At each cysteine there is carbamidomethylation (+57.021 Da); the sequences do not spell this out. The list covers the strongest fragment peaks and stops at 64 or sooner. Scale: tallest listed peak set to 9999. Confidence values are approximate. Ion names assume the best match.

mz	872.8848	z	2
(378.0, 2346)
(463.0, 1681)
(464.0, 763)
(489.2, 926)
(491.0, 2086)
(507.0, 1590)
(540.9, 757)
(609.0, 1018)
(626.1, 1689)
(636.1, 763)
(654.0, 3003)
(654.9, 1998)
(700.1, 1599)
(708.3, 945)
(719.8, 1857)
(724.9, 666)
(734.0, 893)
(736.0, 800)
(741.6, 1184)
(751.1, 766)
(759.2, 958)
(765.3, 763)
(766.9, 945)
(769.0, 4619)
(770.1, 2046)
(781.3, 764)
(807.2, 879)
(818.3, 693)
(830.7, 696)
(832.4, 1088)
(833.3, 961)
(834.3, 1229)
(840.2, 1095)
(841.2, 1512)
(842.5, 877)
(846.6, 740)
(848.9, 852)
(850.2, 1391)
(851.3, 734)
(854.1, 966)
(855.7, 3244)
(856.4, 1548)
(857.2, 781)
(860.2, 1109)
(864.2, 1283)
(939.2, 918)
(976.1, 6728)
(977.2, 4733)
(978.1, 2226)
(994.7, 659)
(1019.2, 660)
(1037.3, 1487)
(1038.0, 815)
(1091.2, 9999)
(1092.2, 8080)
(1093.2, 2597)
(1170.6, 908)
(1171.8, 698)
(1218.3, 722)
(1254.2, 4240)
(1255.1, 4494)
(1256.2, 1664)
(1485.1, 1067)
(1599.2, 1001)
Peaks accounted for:
976.1	y(8)
1091.2	y(9) +D
1254.2	y(10) +Y
741.6	y(12)++ +DL
378.0	b(3) +FDD
491.0	b(4) +L
654.0	b(5) +Y
769.0	b(6) +D
1485.1	b(12)
636.1	b(5)-H2O
751.1	b(6)-H2O
463.0	a(4)
626.1	a(5)
770.1	b(6) 13C
977.2	y(8) 13C
1092.2	y(9) 13C
Assignment: FDDLYDPM(ox)EDLDIK 0.99
Modified residues: oxidation on M8 | Elemental formula: C77H113N15O29S | Share of listed intensity explained: 49% | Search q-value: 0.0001

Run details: Peptides were produced with trypsin as the protease. Fragment ions were generated by CID. Fragments were measured at unit resolution, so match them within 0.5 m/z.